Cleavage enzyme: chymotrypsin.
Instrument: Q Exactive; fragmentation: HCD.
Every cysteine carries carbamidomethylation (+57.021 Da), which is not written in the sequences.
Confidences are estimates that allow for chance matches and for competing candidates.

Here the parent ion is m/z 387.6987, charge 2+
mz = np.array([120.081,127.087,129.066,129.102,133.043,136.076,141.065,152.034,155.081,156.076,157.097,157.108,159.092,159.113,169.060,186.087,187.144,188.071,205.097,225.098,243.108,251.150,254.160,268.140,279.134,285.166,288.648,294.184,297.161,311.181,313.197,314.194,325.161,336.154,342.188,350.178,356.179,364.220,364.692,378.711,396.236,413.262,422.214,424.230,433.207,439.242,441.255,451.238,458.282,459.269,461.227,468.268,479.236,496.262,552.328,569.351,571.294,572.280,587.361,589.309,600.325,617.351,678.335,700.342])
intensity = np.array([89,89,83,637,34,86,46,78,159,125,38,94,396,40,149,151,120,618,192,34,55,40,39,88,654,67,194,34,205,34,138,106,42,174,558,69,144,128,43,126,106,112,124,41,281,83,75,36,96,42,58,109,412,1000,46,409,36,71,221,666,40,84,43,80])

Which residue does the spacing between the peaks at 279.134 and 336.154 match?
The observed gap, 57.020, agrees with the residue mass of glycine (G), 57.021.

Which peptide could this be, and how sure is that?
GQRPGPY
How sure: almost certain, 98%

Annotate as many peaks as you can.
y(2) +PY (279.134), y(3) +G (336.154), y(4) +P (433.207), y(5) +R (589.309), b(2) +GQ (186.087), b(3) +R (342.188), b(4) +P (439.242), b(5) +G (496.262), b(6) 2+ +P (297.161), y(5)-NH3 (572.280), y(6)-NH3 (700.342), b(2)-NH3 (169.060), b(3)-NH3 (325.161), b(4)-NH3 (422.214), b(5)-NH3 (479.236), b(6)-NH3 2+ (288.648), a(3) (314.194), a(5) (468.268), int(PG-CO) (127.087), int(PG) (155.081), int(RP) (254.160), int(QR) (285.166), int(RPG) (311.181), imm(Y) (136.076)

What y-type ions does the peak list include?
y2, y3, y4 and y5.

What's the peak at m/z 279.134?
Assignment for m/z 279.134: y(2), i.e. the last 2 residues (PY), charge 1+.